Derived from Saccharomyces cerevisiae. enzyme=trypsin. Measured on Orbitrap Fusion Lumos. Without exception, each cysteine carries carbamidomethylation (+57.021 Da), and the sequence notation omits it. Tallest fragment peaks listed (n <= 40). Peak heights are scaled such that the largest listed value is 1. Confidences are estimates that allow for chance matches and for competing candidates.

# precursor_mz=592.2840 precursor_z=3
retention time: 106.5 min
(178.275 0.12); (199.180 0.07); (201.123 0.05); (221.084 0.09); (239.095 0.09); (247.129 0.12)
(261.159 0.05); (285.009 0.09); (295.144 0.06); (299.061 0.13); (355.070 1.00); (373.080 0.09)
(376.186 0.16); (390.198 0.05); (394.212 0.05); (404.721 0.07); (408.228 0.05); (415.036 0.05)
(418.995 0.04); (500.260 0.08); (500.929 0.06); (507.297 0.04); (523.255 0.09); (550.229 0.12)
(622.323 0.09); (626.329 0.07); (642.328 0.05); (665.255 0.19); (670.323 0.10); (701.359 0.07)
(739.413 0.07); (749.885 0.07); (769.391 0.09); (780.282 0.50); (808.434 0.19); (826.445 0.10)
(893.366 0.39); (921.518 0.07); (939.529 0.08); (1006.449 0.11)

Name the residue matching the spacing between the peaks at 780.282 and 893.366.
The gap comes to 113.084. The residue that fits is leucine or isoleucine (L/I), residue mass 113.084.

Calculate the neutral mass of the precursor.
M = (m/z − 1.00728) × 3 = 1773.830 Da.

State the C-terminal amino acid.
It is lysine (K).

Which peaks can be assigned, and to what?
y6 780.282, y7 893.366, y5 665.255, b3 376.186, y4 550.229, y8 1006.449, b5 670.323, b4 523.255, b6 769.391, internal LFF 408.228, internal FFV 394.212, a5 642.328, y3 390.198, internal LFFV 507.297

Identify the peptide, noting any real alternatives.
FDLFFVILDDCNEK
Confidence: high
Competing matches: none

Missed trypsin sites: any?
No site was missed.

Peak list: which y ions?
y3, y4, y5, y6, y7 and y8.

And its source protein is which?
DNA replication licensing factor MCM6 (MCM6, P53091), residues 709 to 722.